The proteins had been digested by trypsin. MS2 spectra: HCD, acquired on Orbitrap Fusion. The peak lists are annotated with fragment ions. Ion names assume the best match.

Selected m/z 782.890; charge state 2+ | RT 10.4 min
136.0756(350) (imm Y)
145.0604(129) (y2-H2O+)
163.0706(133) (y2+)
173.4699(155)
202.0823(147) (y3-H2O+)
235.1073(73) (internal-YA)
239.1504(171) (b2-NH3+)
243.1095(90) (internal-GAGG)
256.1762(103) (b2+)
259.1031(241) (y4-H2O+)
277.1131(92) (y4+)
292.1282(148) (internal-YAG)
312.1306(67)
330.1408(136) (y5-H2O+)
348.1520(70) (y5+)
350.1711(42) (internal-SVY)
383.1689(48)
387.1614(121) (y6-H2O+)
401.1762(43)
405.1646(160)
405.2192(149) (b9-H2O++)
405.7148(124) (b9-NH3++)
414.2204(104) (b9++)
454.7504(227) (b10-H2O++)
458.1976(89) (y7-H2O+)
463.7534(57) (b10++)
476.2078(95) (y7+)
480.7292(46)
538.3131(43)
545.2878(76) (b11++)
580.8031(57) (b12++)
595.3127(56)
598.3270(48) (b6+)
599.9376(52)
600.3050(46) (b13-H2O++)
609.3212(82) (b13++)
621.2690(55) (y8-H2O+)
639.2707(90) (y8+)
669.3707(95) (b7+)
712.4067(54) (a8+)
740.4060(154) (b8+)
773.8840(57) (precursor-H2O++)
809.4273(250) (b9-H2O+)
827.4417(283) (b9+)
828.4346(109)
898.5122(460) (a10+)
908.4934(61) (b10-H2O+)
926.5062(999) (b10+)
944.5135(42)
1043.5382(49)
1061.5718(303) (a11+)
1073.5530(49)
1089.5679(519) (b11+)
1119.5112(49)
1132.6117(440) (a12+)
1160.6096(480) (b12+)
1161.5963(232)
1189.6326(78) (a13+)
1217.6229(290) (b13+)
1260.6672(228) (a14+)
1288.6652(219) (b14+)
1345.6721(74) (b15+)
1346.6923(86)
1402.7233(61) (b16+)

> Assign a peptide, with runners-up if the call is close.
{"VRPASSAASVYAGAGGSG": "confident"}